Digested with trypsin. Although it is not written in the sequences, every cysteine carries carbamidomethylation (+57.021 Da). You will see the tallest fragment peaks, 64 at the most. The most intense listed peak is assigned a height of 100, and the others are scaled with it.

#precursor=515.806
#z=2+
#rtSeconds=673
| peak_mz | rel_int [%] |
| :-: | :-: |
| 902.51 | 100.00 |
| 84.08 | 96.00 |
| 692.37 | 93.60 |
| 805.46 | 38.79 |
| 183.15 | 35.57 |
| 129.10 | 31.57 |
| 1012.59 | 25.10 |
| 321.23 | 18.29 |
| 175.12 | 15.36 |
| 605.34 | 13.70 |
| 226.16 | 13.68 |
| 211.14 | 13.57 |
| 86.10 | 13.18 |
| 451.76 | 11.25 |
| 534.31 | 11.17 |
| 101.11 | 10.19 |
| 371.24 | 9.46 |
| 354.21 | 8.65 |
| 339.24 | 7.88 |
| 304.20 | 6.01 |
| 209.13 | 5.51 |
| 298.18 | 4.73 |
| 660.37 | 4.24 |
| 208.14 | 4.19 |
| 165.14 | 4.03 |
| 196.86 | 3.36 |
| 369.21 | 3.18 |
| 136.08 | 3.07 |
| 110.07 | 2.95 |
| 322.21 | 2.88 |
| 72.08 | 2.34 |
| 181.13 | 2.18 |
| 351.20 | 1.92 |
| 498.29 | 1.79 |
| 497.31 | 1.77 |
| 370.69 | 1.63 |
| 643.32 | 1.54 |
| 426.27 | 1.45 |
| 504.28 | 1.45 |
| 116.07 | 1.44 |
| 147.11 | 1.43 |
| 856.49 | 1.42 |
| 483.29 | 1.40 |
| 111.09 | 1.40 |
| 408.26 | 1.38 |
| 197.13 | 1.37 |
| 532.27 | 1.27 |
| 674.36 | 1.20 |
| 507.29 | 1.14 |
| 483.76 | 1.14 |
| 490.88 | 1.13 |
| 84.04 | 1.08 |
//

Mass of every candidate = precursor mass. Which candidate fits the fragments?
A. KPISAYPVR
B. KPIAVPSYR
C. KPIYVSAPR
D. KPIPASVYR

Answer: A, KPISAYPVR. Match counts for b and y ions: 14 for A, 8 for B, 8 for C and 8 for D.

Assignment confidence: 0.99
Peak labels: 175.12 y1, 371.24 y3, 534.31 y4, 605.34 y5, 692.37 y6, 805.46 y7, 902.51 y8, 451.76 y8(2+), 226.16 b2, 339.24 b3, 426.27 b4, 497.31 b5, 660.37 b6, 856.49 b8, 354.21 y3-NH3, 674.36 y6-H2O, 208.14 b2-H2O, 209.13 b2-NH3, 321.23 b3-H2O, 322.21 b3-NH3, 408.26 b4-H2O, 101.11 a1, 507.29 precursor-NH3(2+), 183.15 internal-PI-CO, 197.13 internal-PV, 211.14 internal-PI, 298.18 internal-PIS, 369.21 internal-PISA, 532.27 internal-PISAY, 72.08 immonium V, 84.08 immonium K-NH3, 86.10 immonium L/I, 136.08 immonium Y